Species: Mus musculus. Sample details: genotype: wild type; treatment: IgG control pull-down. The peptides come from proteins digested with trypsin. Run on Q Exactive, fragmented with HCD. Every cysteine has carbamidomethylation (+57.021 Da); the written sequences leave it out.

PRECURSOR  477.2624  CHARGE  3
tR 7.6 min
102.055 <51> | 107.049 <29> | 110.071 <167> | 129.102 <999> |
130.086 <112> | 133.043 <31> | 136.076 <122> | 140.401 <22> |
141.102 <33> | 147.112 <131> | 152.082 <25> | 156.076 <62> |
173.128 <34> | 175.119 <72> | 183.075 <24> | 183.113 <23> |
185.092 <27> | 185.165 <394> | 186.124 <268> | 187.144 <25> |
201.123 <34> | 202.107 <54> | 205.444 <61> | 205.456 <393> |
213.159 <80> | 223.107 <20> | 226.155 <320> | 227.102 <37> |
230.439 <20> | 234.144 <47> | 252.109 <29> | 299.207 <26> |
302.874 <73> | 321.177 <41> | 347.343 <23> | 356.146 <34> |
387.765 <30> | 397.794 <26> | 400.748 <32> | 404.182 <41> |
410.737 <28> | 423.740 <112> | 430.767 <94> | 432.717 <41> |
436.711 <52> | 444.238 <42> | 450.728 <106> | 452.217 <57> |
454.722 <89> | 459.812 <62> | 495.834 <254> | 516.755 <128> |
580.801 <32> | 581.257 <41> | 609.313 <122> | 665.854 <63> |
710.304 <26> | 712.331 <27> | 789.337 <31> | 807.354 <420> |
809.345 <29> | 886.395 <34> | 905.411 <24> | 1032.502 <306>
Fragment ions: y1 +K at 147.112 | y2 +S at 234.144 | y3 +S at 321.177 | y4 +M at 452.217 | y5 +E at 581.257 | y6 +E at 710.304 | y7 +P at 807.354 | y7^2+ at 404.182 | y9 +PK at 1032.502 | y9^2+ at 516.755 | y10^2+ +K at 580.801 | y11^2+ +G at 609.313 | y12^2+ +L at 665.854 | y12^3+ at 444.238 | b2 +VL at 213.159 | y1-18 at 129.102 | y1-17 at 130.086 | y7-18 at 789.337 | a2 at 185.165 | int(LGK) at 299.207 | int(PEE) at 356.146 | int(PKPEEM) at 712.331 | immonium E at 102.055
Hits:
1. VLGKPKPEEMSSK (99%)
Mods: none
Molecular formula: C62H108N16O20S
Calculated mass: 1428.7647 Da
Precursor error: +0.5 ppm
Share of listed intensity explained: 52%
Cleavages seen: 11 of 12
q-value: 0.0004
Protein's organism: Mus musculus
Neutral mass: 1428.765 Da
Order not fixed by the main ion series: P5-K6